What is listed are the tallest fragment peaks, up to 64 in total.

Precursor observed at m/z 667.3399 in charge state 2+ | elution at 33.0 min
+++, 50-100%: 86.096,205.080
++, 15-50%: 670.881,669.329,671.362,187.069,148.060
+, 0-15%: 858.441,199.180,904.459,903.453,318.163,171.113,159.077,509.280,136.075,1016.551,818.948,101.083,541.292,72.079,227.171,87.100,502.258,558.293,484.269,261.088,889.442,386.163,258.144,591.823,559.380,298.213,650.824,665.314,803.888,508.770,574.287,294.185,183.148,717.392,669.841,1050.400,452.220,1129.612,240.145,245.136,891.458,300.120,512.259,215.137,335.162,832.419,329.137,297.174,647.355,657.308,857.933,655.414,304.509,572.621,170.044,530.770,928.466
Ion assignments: 148.060 [y1 +E], 205.080 [y2 +G], 318.163 [y3 +I], 227.171 [b2 +LL], 484.269 [b5 +DAA], 541.292 [b6 +G], 832.419 [b8 +YQ], 903.453 [b9 +A], 1016.551 [b10 +L], 1129.612 [b11 +I], 187.069 [y2-H2O], 199.180 [a2], 171.113 [int IG], 298.213 [int ALI], 86.096 [imm L/I], 136.075 [imm Y], 87.100 [imm L/I iso1], 904.459 [b9 iso1]
Proposed sequence: LLDAAGYQALIGE
Confidence in the match: high
Mods: none | Molecular formula: C60H96N14O20 | Monoisotopic mass: 1332.6925 Da | Precursor mass error: -20.4 ppm | Explained intensity: 50% | Bonds covered: 8 of 12 | Protein match: Glycine cleavage system H protein 2 (gcvH2, Q88CI8) | Protein positions: 115-127 | Taxon: Pseudomonas putida | Precursor neutral mass: 1332.665 Da

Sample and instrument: Source species: Pseudomonas putida KT2440. Sample conditions: strain: KT2440; material: cell pellet; time: 10 hours. The digest was prepared with trypsin. Acquisition instrument: 6550 iFunnel Q-TOF LC/MS.